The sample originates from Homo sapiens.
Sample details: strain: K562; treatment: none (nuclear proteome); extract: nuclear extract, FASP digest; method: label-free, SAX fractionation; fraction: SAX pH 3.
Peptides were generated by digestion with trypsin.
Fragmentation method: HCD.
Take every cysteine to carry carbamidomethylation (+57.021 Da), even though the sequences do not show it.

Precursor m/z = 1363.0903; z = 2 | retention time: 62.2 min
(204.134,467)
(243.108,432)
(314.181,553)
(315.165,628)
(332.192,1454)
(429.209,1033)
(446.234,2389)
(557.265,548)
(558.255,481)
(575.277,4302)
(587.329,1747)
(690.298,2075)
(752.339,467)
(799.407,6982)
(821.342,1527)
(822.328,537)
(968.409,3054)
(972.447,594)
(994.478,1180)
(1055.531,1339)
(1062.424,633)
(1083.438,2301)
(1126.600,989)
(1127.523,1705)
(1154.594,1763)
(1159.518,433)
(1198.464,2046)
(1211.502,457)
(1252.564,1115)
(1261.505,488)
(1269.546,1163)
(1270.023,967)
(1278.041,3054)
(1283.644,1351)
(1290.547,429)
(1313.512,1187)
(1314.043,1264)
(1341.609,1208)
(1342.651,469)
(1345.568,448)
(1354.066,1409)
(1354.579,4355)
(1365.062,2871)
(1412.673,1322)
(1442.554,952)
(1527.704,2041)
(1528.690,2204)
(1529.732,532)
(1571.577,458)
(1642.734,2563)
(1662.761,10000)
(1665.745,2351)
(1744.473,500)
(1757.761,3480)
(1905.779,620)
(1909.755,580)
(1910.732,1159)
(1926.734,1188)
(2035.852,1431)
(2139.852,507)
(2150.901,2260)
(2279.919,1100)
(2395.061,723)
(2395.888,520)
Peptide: VAPYRPDQQVEEDDDFMDENQGK (confidence 99%)
Modifications: none | Elemental formula: C114H169N31O45S | Theoretical neutral mass: 2724.1610 Da | Error: +1.9 ppm | Protein's organism: Homo sapiens | Precursor neutral mass: 2724.166 Da
Labelled peaks: y2+ at 204.134, int NQ at 243.108, y3-H2O+ at 314.181, y3-NH3+ at 315.165, y3+ at 332.192, y4-NH3+ at 429.209, y4+ at 446.234, y5-H2O+ at 557.265, y5-NH3+ at 558.255, y5+ at 575.277, b5+ at 587.329, y6+ at 690.298, b7+ at 799.407, y7+ at 821.342, y8+ at 968.409, b9+ at 1055.531, y9+ at 1083.438, a10+ at 1126.600, b10+ at 1154.594, y10+ at 1198.464, b21++ at 1261.505, y21++ at 1278.041, b11+ at 1283.644, parent-H2O++ at 1354.066, parent-NH3++ at 1354.579, b12+ at 1412.673, b13+ at 1527.704, y13+ at 1571.577, b14+ at 1642.734, b15+ at 1757.761, y16-NH3+ at 1909.755, y16+ at 1926.734, b17+ at 2035.852, b18+ at 2150.901, b19+ at 2279.919